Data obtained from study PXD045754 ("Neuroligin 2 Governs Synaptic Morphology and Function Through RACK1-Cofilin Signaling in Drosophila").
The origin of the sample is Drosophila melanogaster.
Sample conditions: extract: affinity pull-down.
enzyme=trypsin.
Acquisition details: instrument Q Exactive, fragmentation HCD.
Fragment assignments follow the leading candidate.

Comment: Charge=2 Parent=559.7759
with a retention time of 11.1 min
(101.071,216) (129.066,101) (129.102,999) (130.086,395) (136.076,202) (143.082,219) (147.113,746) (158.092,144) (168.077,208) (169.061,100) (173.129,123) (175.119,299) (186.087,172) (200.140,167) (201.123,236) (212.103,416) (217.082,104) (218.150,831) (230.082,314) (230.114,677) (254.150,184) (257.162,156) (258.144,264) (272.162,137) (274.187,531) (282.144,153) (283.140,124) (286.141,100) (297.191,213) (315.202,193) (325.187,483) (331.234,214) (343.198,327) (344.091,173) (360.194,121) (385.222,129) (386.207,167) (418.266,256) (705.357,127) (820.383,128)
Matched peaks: 147.11 = y1 +K, 705.36 = y6, 820.38 = y7 +D, 186.09 = b2 +QG, 129.10 = y1-H2O, 130.09 = y1-NH3, 257.16 = y2-H2O, 258.14 = y2-NH3, 385.22 = y3-H2O, 386.21 = y3-NH3, 168.08 = b2-H2O, 169.06 = b2-NH3, 282.14 = b3-NH3, 101.07 = a1, 158.09 = a2, 286.14 = internal GLD
Top candidate: QGLDSSQQQK (0.90)
Formula: C44H75N15O19 | Theoretical neutral mass: 1117.5364 Da | Share of listed intensity explained: 39% | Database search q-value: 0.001 | Protein match: Muscle-specific protein 300 kDa (Msp300, M9MRD1) | Taxon: Drosophila melanogaster | Observed mass: 1117.537 Da | Stretches of unproven order: Q1-G2, S5-Q9